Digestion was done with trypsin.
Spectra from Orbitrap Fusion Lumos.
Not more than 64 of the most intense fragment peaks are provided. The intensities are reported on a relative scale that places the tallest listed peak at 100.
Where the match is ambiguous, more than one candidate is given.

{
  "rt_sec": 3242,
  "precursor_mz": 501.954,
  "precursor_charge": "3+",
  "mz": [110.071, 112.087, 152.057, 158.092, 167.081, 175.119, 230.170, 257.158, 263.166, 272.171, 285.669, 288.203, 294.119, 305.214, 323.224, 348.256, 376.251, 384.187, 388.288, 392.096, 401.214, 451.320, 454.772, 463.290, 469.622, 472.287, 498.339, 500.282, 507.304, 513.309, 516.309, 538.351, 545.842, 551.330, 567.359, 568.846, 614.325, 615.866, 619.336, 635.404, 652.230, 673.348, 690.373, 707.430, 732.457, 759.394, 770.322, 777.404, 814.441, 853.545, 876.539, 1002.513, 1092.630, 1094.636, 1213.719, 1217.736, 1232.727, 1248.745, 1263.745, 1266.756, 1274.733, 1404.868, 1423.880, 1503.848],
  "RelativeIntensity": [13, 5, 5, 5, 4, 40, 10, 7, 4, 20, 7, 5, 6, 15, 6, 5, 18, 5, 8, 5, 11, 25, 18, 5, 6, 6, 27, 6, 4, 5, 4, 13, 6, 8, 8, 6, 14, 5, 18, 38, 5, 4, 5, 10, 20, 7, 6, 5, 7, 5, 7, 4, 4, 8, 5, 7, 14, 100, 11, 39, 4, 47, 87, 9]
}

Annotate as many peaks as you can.
110.071 H immonium, 112.087 R-NH3 immonium, 158.092 y1-NH3, 175.119 y1, 257.158 b2(2+), 285.669 b3(2+), 288.203 y2, 305.214 cleaved tag, 348.256 a1, 376.251 b1, 454.772 b6-H3PO4(2+), 498.339 y4, 513.309 b2, 567.359 y5-H3PO4, 1503.848 parent

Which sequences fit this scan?
[+304.2071]-AHGLRS[+79.9663]PLLR (very high)

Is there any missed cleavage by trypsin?
1: after R5.

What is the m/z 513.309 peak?
m/z 513.309, ion b2, the first 2 residues (AH), charge 1+.

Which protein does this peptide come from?
TBC1 domain family member 4 (Tbc1d4, Q8BYJ6), residues 668 to 677.